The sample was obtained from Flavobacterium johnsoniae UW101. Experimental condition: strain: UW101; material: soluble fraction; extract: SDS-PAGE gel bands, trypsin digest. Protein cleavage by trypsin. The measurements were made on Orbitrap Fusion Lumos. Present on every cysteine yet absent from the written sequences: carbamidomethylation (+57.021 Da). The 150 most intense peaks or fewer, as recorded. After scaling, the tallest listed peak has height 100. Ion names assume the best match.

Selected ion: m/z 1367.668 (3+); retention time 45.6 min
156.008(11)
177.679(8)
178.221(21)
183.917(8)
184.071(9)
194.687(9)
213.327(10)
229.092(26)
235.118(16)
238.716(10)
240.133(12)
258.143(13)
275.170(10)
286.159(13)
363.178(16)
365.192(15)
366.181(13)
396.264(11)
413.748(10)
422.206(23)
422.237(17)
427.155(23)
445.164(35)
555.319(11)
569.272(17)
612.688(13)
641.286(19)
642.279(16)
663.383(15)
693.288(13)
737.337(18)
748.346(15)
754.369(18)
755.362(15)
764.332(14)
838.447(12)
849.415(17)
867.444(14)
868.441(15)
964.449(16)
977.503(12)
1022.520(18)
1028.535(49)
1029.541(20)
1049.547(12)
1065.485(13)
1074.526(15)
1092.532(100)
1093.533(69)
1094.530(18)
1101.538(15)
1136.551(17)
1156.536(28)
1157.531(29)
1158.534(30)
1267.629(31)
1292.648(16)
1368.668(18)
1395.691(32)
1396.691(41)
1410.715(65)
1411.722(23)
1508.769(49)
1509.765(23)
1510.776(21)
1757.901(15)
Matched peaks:
275.17 y2
422.21 y3
569.27 y4
1156.54 y9
229.09 b2
445.16 b4
1022.52 b9
1395.69 b12
1508.77 b13
1136.55 b20^2+
258.14 y2-NH3
1092.53 y9-CH4SO
1292.65 y11-CH4SO
427.16 b4-H2O
641.29 b6-H2O
754.37 b7-H2O
867.44 b8-H2O
868.44 b8-NH3
235.12 PH internal
363.18 PHQ internal
693.29 PHQTND internal
1093.53 y9-CH4SO M+1
1094.53 y9-CH4SO M+2
1157.53 y9 M+1
1158.53 y9 M+2
1396.69 b12 M+1
1509.77 b13 M+1
1510.78 b13 M+2
Top hit: NNSEITILHMLELPHQTNDAIFGGVSIPETM(ox)LFM(ox)QK
Match confidence: 0.90
Formula: C180H286N46O57S3
Explained intensity: 54%
Bonds covered: 10 of 35
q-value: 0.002
Taxon: Flavobacterium johnsoniae